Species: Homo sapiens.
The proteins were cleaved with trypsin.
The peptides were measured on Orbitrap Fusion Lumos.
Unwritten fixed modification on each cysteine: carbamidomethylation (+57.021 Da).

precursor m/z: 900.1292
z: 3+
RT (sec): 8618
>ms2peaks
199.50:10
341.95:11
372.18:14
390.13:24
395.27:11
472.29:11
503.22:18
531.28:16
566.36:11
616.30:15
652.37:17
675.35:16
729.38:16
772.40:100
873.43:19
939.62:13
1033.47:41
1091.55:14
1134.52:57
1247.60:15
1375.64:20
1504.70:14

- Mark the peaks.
  531.28 is y5, 675.35 is y7 +GS, 772.40 is y8 +P, 873.43 is y9 +T, 1033.47 is y10 +C, 1134.52 is y11 +T, 1247.60 is y12 +L, 1375.64 is y13 +Q, 1504.70 is y14 +E, 390.13 is b3 +MEE, 503.22 is b4 +L, 616.30 is b5 +L, 729.38 is b6 +L, 395.27 is int(LLAP), 652.37 is int(PALLEQ)

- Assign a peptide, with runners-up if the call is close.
  1. MEELLLAPALLEQLTCTPGSGELGR (confidence 0.99)

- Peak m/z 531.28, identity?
  Ion: y5. m/z: 531.28. Corresponds to the last 5 residues (GELGR), charge 1+.

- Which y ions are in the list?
  y5, y7, y8, y9, y10, y11, y12, y13 and y14.